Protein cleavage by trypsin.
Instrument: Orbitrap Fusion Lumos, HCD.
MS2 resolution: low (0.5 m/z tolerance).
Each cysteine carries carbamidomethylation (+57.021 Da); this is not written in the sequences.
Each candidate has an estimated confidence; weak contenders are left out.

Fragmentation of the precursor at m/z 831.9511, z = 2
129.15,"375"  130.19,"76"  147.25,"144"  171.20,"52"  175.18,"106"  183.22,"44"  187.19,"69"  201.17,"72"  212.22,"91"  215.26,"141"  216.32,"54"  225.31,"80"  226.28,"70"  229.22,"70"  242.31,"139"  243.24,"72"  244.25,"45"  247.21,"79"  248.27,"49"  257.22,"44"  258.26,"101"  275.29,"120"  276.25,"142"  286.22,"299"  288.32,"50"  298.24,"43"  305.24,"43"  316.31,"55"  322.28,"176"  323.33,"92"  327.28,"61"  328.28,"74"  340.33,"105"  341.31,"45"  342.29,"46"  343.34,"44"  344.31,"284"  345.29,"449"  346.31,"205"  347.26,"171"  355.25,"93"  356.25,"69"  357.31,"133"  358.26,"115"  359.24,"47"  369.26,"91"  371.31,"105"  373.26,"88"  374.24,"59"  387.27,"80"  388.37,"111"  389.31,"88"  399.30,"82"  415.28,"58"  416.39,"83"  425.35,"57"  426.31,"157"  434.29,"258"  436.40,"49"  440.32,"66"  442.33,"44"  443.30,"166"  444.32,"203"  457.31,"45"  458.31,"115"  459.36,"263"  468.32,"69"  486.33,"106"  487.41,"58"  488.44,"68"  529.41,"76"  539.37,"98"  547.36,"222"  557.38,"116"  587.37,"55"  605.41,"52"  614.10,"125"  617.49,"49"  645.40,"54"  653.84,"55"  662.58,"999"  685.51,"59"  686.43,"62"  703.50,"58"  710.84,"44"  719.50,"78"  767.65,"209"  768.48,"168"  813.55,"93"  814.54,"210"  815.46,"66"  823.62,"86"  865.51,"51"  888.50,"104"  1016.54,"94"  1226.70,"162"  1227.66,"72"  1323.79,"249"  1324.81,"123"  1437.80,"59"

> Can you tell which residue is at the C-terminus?
Arginine [R].

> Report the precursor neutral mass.
1661.888 Da, found by subtracting 1.00728 from the m/z and multiplying the difference by 2.

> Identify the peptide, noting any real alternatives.
KPNPPIKNEADNGLR
How sure: 99%

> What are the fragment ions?
175.18 is y1, 288.32 is y2, 345.29 is y3, 459.36 is y4, 645.40 is y6, 888.50 is y8, 1016.54 is y9, 1226.70 is y11, 614.10 is y11(2+), 1323.79 is y12, 662.58 is y12(2+), 1437.80 is y13, 719.50 is y13(2+), 340.33 is b3, 327.28 is y3-H2O, 328.28 is y3-NH3, 442.33 is y4-NH3, 557.38 is y5-NH3, 322.28 is b3-H2O, 1227.66 is y11 isotope, 1324.81 is y12 isotope

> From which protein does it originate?
Peptidyl-prolyl cis-trans isomerase A (ppiA, P0AFL5), residues 92 to 106.

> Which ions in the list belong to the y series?
y1, y2, y3, y4, y6, y8, y9, y11, y12 and y13.

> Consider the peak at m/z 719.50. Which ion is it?
The ion observed at m/z 719.50 is y13(2+). It represents the last 13 residues (NPPIKNEADNGLR), charge 2+.

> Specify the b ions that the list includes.
b3.